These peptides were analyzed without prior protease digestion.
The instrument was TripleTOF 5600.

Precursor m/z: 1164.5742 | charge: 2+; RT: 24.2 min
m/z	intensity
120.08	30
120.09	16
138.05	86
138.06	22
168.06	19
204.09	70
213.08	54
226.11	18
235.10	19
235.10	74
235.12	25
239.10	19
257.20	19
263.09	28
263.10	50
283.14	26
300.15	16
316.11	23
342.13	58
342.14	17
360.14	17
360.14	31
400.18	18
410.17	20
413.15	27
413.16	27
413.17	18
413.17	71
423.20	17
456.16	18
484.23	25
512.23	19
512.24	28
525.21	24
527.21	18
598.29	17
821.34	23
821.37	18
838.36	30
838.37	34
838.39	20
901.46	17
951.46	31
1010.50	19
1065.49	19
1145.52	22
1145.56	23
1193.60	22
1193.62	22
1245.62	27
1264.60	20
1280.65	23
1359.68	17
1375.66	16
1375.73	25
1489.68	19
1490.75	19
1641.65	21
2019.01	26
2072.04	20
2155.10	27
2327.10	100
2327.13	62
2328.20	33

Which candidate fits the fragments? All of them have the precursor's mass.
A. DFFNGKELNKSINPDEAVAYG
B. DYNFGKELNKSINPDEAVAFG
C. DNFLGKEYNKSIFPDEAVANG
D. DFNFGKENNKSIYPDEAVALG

DFFNGKELNKSINPDEAVAYG, option A. Matched b and y ions stand at 11 for A, 0 for B, 0 for C and 3 for D.

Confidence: confident, 99%
Matched peaks: immonium F = 120.08, a2 = 235.10, y2 = 239.10, b2 = 263.10, int. EAV = 300.15, int. DEA = 316.11, int. PDE = 342.13, b3 = 410.17, int. PDEA = 413.17, int. PDEAV = 512.23, b7-NH3 = 821.34, y8 = 821.37, b7 = 838.37, b8 = 951.46, b9 = 1065.49, b10 = 1193.60, y12-H2O = 1245.62, b11 = 1280.65, y13-H2O = 1359.68, b12-H2O = 1375.73, y14 = 1490.75, b18 = 2019.01, b19-H2O = 2072.04